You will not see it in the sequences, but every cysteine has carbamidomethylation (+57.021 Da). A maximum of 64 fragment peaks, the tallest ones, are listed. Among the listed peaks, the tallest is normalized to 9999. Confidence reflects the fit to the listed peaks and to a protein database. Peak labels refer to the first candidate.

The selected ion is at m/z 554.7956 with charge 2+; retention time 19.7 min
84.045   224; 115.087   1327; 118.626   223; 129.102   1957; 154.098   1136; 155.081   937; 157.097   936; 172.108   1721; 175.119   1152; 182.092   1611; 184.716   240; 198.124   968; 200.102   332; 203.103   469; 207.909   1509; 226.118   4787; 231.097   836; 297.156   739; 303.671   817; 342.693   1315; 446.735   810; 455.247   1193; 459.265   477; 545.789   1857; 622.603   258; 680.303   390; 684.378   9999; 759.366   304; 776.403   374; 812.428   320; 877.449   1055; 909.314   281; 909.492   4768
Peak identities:
- y1, 175.119
- y5, 459.265
- y7, 684.378
- y7++, 342.693
- y8, 812.428
- y9, 909.492
- y9++, 455.247
- b2, 200.102
- b3, 297.156
- y9-NH3++, 446.735
- b2-H2O, 182.092
- a2, 172.108
- parent-H2O++, 545.789
- internal-PQ-CO, 198.124
- internal-PQ, 226.118
- imm. Q-NH3, 84.045
Candidate peptides:
1. QAPQPQAAAAR 99%
Modified residues: none | Formula: C46H77N17O15 | Theoretical neutral mass: 1107.5785 Da | Matched intensity: 71% | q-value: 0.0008 | Stretches of unproven order: Q1-A2, P5-Q6

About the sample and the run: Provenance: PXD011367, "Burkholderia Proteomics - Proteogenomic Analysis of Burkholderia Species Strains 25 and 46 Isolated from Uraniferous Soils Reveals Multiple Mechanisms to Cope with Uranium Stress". The analysed material came from Burkholderia sp. H5.7(2011). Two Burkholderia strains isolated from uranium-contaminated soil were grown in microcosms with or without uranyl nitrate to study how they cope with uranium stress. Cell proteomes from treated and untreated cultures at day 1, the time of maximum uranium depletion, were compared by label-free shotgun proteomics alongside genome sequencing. Experimental condition: strain: SRS-46; genome: SAMN08567954; material: cells; treatment: uranyl nitrate; dose: 1000 µM uranium; time: 1 day; medium: 4 M medium with 0.04% yeast extract. Proteolysis was carried out with trypsin. For these measurements the instrument was Q Exactive.